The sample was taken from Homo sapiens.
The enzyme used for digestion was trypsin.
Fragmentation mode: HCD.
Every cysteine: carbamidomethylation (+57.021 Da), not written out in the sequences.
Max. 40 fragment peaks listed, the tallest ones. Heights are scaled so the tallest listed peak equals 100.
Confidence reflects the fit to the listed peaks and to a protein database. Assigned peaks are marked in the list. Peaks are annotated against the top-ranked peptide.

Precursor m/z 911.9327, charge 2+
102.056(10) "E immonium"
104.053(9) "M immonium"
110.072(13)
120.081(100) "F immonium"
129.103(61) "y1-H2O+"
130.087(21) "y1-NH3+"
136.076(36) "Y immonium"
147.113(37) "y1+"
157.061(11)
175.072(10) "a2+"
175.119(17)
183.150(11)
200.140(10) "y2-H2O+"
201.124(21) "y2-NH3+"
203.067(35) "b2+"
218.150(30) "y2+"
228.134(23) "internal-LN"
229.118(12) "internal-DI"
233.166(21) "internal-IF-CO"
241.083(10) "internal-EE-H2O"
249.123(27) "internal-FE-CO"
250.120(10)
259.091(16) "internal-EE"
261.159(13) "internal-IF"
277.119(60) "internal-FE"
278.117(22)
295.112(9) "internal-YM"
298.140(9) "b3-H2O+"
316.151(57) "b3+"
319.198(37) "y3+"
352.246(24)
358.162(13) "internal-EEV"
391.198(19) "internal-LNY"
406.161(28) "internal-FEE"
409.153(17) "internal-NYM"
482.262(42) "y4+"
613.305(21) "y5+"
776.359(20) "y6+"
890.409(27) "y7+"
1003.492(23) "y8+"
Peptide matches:
  SDIFEEVLNYMYTAK, almost certain
Theoretical neutral mass: 1821.8495 Da
Precursor mass error: +0.7 ppm
Explained intensity: 89%
Residues whose order the peaks leave open: S1-D2, F4-V7